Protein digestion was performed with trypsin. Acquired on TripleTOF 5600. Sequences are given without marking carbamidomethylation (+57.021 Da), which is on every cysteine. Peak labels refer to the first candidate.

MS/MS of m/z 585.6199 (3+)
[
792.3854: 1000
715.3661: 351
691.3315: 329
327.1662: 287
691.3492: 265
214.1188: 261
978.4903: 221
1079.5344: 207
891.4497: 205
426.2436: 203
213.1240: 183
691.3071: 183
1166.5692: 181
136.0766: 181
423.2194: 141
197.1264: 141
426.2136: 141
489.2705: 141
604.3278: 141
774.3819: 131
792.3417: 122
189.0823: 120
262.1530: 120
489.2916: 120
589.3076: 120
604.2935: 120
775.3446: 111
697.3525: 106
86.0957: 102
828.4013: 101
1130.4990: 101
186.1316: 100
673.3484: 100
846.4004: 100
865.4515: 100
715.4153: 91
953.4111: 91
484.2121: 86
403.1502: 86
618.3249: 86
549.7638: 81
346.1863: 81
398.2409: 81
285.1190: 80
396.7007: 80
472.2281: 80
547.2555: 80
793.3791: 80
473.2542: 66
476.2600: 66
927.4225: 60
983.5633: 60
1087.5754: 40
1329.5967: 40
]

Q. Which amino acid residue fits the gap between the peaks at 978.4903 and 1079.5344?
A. The gap amounts to 101.0441; the matching residue is threonine (T) at residue mass 101.0477.

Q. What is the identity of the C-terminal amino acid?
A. Arginine, symbol R.

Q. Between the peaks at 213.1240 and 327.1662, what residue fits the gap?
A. The gap is 114.0422, which matches asparagine (N), residue mass 114.0429.

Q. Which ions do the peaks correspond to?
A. imm L/I = 86.0957, imm Y = 136.0766, b2 = 213.1240, internal VN = 214.1188, y2 = 262.1530, b3 = 327.1662, y7^2 = 396.7007, y4 = 489.2705, b5 = 589.3076, y5 = 604.2935, y6 = 691.3315, y7-18 = 774.3819, y7-17 = 775.3446, y7 = 792.3854, b8-18 = 846.4004, y8 = 891.4497, y9 = 978.4903, y10 = 1079.5344, y11 = 1166.5692

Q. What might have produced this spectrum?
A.
1. (ac)-AVNVYSTSVTSDNLSR (99%)